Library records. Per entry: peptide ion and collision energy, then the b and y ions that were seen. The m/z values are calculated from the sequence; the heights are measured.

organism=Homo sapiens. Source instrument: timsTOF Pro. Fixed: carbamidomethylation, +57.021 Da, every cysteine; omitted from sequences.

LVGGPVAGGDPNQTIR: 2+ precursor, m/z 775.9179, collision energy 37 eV
<pre>
213.160; 148 (b2)
288.203; 211 (y2)
327.203; 243 (b4)
389.251; 451 (y3)
424.255; 290 (b5)
517.309; 249 (y4)
523.324; 161 (b6)
594.361; 586 (b7)
631.352; 296 (y5)
651.382; 259 (b8)
708.404; 293 (b9)
728.405; 378 (y6)
823.431; 249 (b10)
843.432; 255 (y7)
900.453; 381 (y8)
957.475; 999 (y9)
1028.512; 309 (y10)
1127.580; 271 (y11)
1224.633; 271 (y12)
1338.676; 277 (y14)
</pre>

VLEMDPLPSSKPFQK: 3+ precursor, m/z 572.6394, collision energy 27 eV
<pre>
519.293; 397 (y4)
564.824; 899 (y10^2)
588.270; 175 (b5)
622.338; 678 (y11^2)
647.388; 234 (y5)
685.323; 333 (b6)
752.379; 689 (y13^2)
808.921; 999 (y14^2)
821.452; 245 (y7)
918.504; 818 (y8)
1031.588; 269 (y9)
1128.641; 409 (y10)
</pre>

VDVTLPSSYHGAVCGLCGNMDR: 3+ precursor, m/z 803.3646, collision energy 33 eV
<pre>
215.103; 28 (b2)
290.146; 10 (y2)
314.171; 80 (b3)
376.644; 20 (y6^2)
415.219; 103 (b4)
421.186; 4 (y3)
433.186; 11 (y7^2)
461.697; 9 (y8^2)
528.303; 208 (b5)
535.229; 20 (y4)
541.712; 19 (y9^2)
591.247; 15 (y10^2)
592.251; 77 (y5)
614.304; 5 (b12^2)
625.356; 10 (b6)
655.276; 12 (y12^2)
663.838; 24 (b13^2)
712.388; 10 (b7)
723.805; 39 (y13^2)
743.853; 12 (b14^2)
752.281; 86 (y6)
772.364; 6 (b15^2)
799.420; 2 (b8)
805.337; 17 (y14^2)
828.906; 15 (b16^2)
848.853; 12 (y15^2)
865.365; 12 (y7)
892.369; 37 (y16^2)
908.921; 5 (b17^2)
922.387; 31 (y8)
940.895; 999 (y17^2)
962.483; 8 (b9)
994.454; 8 (b19^2)
997.438; 169 (y18^2)
1047.961; 178 (y19^2)
1059.974; 6 (b20^2)
1082.418; 65 (y9)
1097.495; 75 (y20^2)
1099.542; 5 (b10)
1117.487; 4 (b21^2)
1155.009; 61 (y21^2)
1156.563; 2 (b11)
1181.486; 19 (y10)
1227.600; 11 (b12)
1252.523; 16 (y11)
1309.545; 34 (y12)
1326.669; 3 (b13)
1446.604; 7 (y13)
1486.699; 6 (b14)
1543.721; 6 (b15)
1609.667; 7 (y14)
1696.699; 4 (y15)
</pre>

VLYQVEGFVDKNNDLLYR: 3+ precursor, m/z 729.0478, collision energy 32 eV
<pre>
376.223; 477 (b3)
504.282; 726 (b4)
564.350; 613 (y4)
603.350; 999 (b5)
679.377; 403 (y5)
727.375; 500 (y12^2)
791.897; 693 (y13^2)
793.420; 681 (y6)
841.431; 942 (y14^2)
905.460; 630 (y15^2)
907.463; 624 (y7)
986.992; 397 (y16^2)
1035.551; 340 (b9)
1035.558; 329 (y8)
1043.534; 449 (y17^2)
1150.578; 653 (b10)
1150.585; 624 (y9)
1249.654; 397 (y10)
1582.786; 295 (y13)
</pre>

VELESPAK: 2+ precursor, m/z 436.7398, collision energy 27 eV
<pre>
229.118; 837 (b2)
315.203; 658 (y3)
402.235; 643 (y4)
471.245; 380 (b4)
531.277; 906 (y5)
644.361; 999 (y6)
773.404; 349 (y7)
</pre>

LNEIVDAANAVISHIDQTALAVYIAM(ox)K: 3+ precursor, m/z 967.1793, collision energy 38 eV
<pre>
357.177; 382 (b3)
470.261; 497 (b4)
478.269; 999 (y4)
569.329; 486 (b5)
641.333; 460 (y5)
684.356; 502 (b6)
740.401; 261 (y6)
811.438; 58 (y7)
826.430; 460 (b8)
895.479; 586 (y16^2)
924.522; 319 (y8)
945.014; 769 (y17^2)
1011.511; 183 (b10)
1073.072; 424 (y20^2)
1080.568; 52 (b21^2)
1108.591; 267 (y21^2)
1110.579; 282 (b11)
1166.104; 246 (y22^2)
1215.639; 601 (y23^2)
1336.702; 371 (y25^2)
</pre>

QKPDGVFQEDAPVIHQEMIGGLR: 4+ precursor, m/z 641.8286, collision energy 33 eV
<pre>
345.224; 200 (y3)
386.703; 165 (b7^2)
402.246; 418 (y4)
450.732; 281 (b8^2)
469.241; 139 (b4)
515.254; 188 (b9^2)
515.330; 222 (y5)
520.769; 703 (y9^2)
526.262; 179 (b5)
572.767; 257 (b10^2)
577.311; 255 (y10^2)
608.286; 181 (b11^2)
625.330; 589 (b6)
626.845; 179 (y11^2)
646.370; 288 (y6)
675.372; 999 (y12^2)
710.890; 453 (y13^2)
768.404; 273 (y14^2)
772.399; 304 (b7)
775.413; 630 (y7)
832.925; 345 (y15^2)
896.954; 181 (y16^2)
903.472; 503 (y8)
959.968; 184 (b17^2)
970.488; 281 (y17^2)
1020.023; 188 (y18^2)
1040.531; 544 (y9)
1048.533; 257 (y19^2)
1144.527; 147 (b10)
1153.615; 82 (y10)
1154.573; 220 (y21^2)
1349.736; 128 (y12)
</pre>

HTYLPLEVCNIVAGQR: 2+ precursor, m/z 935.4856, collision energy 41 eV
<pre>
239.114; 512 (b2)
515.261; 376 (b4)
953.509; 413 (b8)
1016.531; 999 (y9)
1145.573; 278 (y10)
1355.710; 216 (y12)
</pre>

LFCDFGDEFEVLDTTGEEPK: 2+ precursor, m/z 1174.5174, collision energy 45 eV
<pre>
373.208; 964 (y3)
536.217; 964 (b4)
683.286; 907 (b5)
761.368; 792 (y7)
855.334; 987 (b7)
876.395; 999 (y8)
984.377; 746 (b8)
989.479; 620 (y9)
1359.556; 505 (b11)
1364.658; 712 (y12)
</pre>

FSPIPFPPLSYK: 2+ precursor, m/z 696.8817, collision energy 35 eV
<pre>
310.176; 526 (y2)
397.208; 207 (y3)
445.245; 271 (b4)
510.292; 280 (y4)
607.345; 438 (y5)
689.366; 482 (b6)
704.398; 999 (y6)
851.466; 261 (y7)
948.519; 521 (y8)
1083.587; 212 (b10)
1158.656; 108 (y10)
</pre>

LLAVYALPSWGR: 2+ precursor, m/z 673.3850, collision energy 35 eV
<pre>
227.175; 472 (b2)
602.305; 801 (y5)
949.489; 999 (y8)
1048.557; 922 (y9)
1119.595; 714 (y10)
</pre>